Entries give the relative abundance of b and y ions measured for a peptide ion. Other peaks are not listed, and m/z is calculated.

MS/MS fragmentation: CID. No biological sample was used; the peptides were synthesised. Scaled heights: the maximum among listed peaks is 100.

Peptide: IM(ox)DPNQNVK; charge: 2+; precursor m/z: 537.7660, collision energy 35
246.181	2	y2
261.127	25	b2
350.193	1	y6++
360.224	5	y3
376.154	31	b3
407.706	2	y7++
473.206	19	b4
481.224	32	y8++
488.283	4	y4
587.249	2	b5
602.326	9	y5
699.378	61	y6
715.308	4	b6
814.405	100	y7
829.351	3	b7
928.419	8	b8
961.441	5	y8

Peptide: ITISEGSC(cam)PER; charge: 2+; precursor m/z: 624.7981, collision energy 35
175.119	1	y1
215.139	9	b2
304.162	1	y2
328.223	1	b3
353.153	1	y6++
401.214	49	y3
415.255	7	b4
417.674	2	y7++
461.190	3	y8++
517.732	68	y9++
544.298	13	b5
561.245	28	y4
568.256	11	y10++
601.319	6	b6
648.277	23	y5
688.351	5	b7
705.298	100	y6
834.341	43	y7
848.382	15	b8
921.373	89	y8
945.435	1	b9
1034.457	43	y9
1074.477	7	b10
1135.505	5	y10

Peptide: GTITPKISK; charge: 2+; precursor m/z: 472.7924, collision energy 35
147.113	5	y1
159.076	6	b2
234.145	8	y2
238.166	1	y4++
272.160	3	b3
286.692	2	y5++
299.682	1	b6++
337.216	16	y6++
347.229	5	y3
356.224	2	b7++
373.208	22	b4
393.758	51	y7++
399.740	2	b8++
444.282	14	y8++
475.324	2	y4
572.377	100	y5
598.356	1	b6
673.424	83	y6
711.440	12	b7
786.508	27	y7
798.472	12	b8
887.556	1	y8

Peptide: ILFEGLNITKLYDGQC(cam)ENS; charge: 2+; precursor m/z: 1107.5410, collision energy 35
349.135	1	y3
374.244	1	b3
503.286	5	b4
509.166	10	y4
560.308	9	b5
565.334	3	b10++
607.261	1	y10++
637.225	4	y5
673.392	7	b6
694.246	8	y6
703.408	3	b12++
714.327	3	y12++
760.922	4	b13++
771.349	9	y13++
787.435	18	b7
789.432	5	b14++
809.273	65	y7
853.462	8	b15++
856.401	16	y15++
900.519	35	b8
920.923	10	y16++
933.477	12	b16++
972.336	41	y8
994.457	33	y17++
997.998	17	b17++
1001.567	19	b9
1050.999	9	y18++
1055.020	31	b18++
1085.420	52	y9
1129.662	18	b10
1213.515	19	y10
1242.746	58	b11
1314.563	28	y11
1405.809	100	b12
1427.647	11	y12
1520.836	28	b13
1541.690	9	y13
1577.857	5	b14
1654.774	1	y14
1705.916	13	b15
1711.796	5	y15
1865.947	3	b16
1994.989	1	b17

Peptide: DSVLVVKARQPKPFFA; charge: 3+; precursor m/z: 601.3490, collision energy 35
203.066	2	b2
237.123	3	y2
302.135	8	b3
305.173	1	y5++
353.700	1	y6++
371.229	1	b7++
384.192	1	y3
406.747	1	b8++
415.219	7	b4
481.245	7	y4
484.798	4	b9++
495.780	5	y8++
514.287	4	b5
531.298	8	y9++
548.827	5	b10++
595.346	4	y10++
597.354	1	b11++
609.340	1	y5
613.356	1	b6
644.880	28	y11++
661.401	4	b12++
694.414	44	y12++
706.392	19	y6
709.928	2	b13++
750.956	100	y13++
783.462	10	b14++
800.490	23	y14++
812.488	1	b8
834.451	1	y7
844.006	1	y15++
856.996	13	b15++
968.589	1	b9
990.552	1	y8
1061.589	1	y9
1096.647	1	b10
1189.684	1	y10
1193.700	1	b11
1288.752	1	y11
1321.795	1	b12
1387.821	1	y12

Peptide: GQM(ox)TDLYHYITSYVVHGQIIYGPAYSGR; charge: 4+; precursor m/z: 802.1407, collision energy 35
232.140	1	y2
277.140	2	y5++
319.172	5	y3
325.666	30	y6++
333.123	3	b3
354.177	14	y7++
434.170	1	b4
435.709	19	y8++
482.236	26	y4
492.251	7	y9++
548.793	2	y10++
549.197	3	b5
553.273	13	y5
563.237	5	b9++
619.779	8	b10++
622.988	3	y17+++
641.333	7	y12++
642.301	4	b16+++
650.326	79	y6
656.671	17	y18+++
661.309	5	b17+++
662.281	7	b6
670.303	11	b11++
694.365	5	y19+++
703.995	22	b18+++
707.347	75	y7
709.862	7	y13++
713.819	6	b12++
741.690	12	b19+++
759.397	12	y14++
779.384	46	b20+++
794.406	11	y21+++
795.351	6	b13++
808.931	2	y15++
825.345	9	b7
844.885	6	b14++
848.760	12	y22+++
870.410	66	y8
890.462	16	y16++
894.419	5	b15++
908.776	16	b24+++
924.798	19	y24+++
933.979	16	y17++
962.949	11	b16++
963.130	11	b25+++
983.495	8	y9
984.502	59	y18++
991.459	10	b17++
992.141	16	b26+++
1011.148	4	b27+++
1055.489	38	b18++
1096.579	4	y10
1112.031	100	b19++
1122.576	3	y20++
1125.467	3	b9
1168.573	91	b20++
1191.105	1	y21++
1224.637	1	y11
1238.551	1	b10
1250.104	26	b21++
1272.637	1	y22++
1278.615	36	b22++
1281.659	3	y12
1339.599	1	b11
1418.718	1	y13
1487.708	1	b26++
1779.918	1	y16

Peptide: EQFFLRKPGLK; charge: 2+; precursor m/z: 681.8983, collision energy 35
258.108	7	b2
260.197	3	y2
317.218	4	y3
349.737	1	y6++
405.177	4	b3
406.279	4	y7++
414.271	37	y4
475.266	1	b7++
479.813	3	y8++
542.366	10	y5
552.245	23	b4
552.303	23	b9++
553.348	27	y9++
608.846	100	b10++
665.329	25	b5
698.467	15	y6
811.551	16	y7
821.430	14	b6
949.525	60	b7
958.620	15	y8
1046.578	2	b8
1103.600	4	b9
1105.688	14	y9
1216.684	9	b10
1233.747	1	y10

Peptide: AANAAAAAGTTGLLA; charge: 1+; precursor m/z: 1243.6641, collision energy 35
373.245	1	y4
399.199	1	b5
470.236	1	b6
541.273	1	b7
575.340	1	y6
612.310	4	b8
632.361	1	y7
669.331	2	b9
703.398	5	y8
770.379	4	b10
774.436	2	y9
845.473	2	y10
871.427	3	b11
916.510	1	y11
928.448	5	b12
987.547	2	y12
1041.532	47	b13
1101.590	2	y13
1154.616	100	b14
1172.627	2	y14

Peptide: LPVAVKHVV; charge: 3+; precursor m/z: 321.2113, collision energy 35
118.086	1	y1
211.144	1	b2
217.155	2	y2
241.658	1	y4++
291.192	1	y5++
310.213	1	b3
326.711	1	y6++
354.214	1	y3
373.240	1	b7++
376.245	9	y7++
381.250	1	b4
422.774	2	b8++
424.771	100	y8++
480.318	1	b5
482.309	1	y4
581.377	1	y5
608.413	1	b6
652.414	2	y6
751.482	1	y7

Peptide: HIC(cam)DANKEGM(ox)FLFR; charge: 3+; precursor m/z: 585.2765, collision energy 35
175.119	2	y1
206.094	1	b3++
218.139	1	y3++
251.150	18	b2
263.608	1	b4++
291.674	1	y4++
299.126	2	b5++
322.187	8	y2
356.148	1	b6++
365.191	1	y5++
393.702	2	y6++
411.181	8	b3
420.195	2	b7++
435.271	6	y3
458.223	2	y7++
484.716	8	b8++
522.271	7	y8++
526.208	15	b4
579.292	22	y9++
582.340	1	y4
586.745	1	b10++
597.245	9	b5
614.811	24	y10++
660.279	2	b11++
672.324	8	y11++
711.288	15	b6
716.821	2	b12++
729.375	7	y5
752.340	100	y12++
786.397	19	y6
790.355	5	b13++
808.882	31	y13++
839.383	7	b7
915.439	15	y7
968.425	1	b8
1025.447	1	b9
1043.534	1	y8
1157.577	1	y9
1228.614	1	y10
1343.641	1	y11
1432.635	1	b12
1503.672	1	y12

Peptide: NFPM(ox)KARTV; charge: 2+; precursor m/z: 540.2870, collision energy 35
219.134	1	y2
262.119	6	b2
287.687	1	y5++
317.655	1	b5++
353.173	1	b6++
359.171	1	b3
361.205	1	y6++
375.235	4	y3
409.731	100	y7++
431.224	4	b7++
446.272	6	y4
481.747	4	b8++
483.266	11	y8++
506.207	1	b4
574.367	4	y5
634.302	1	b5
705.339	1	b6
721.403	2	y6
818.455	37	y7
861.440	1	b7
962.488	1	b8
965.524	1	y8

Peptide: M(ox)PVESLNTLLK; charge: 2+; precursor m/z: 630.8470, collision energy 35
245.095	18	b2
260.197	10	y2
294.689	1	y5++
344.164	27	b3
351.231	1	y6++
373.281	6	y3
459.269	1	y8++
473.206	17	b4
474.329	13	y4
508.803	7	y9++
557.329	29	y10++
560.238	5	b5
588.372	29	y5
673.323	3	b6
701.456	33	y6
787.365	4	b7
788.488	78	y7
888.413	6	b8
917.530	100	y8
1001.497	7	b9
1016.599	57	y9
1113.651	14	y10
1114.581	14	b10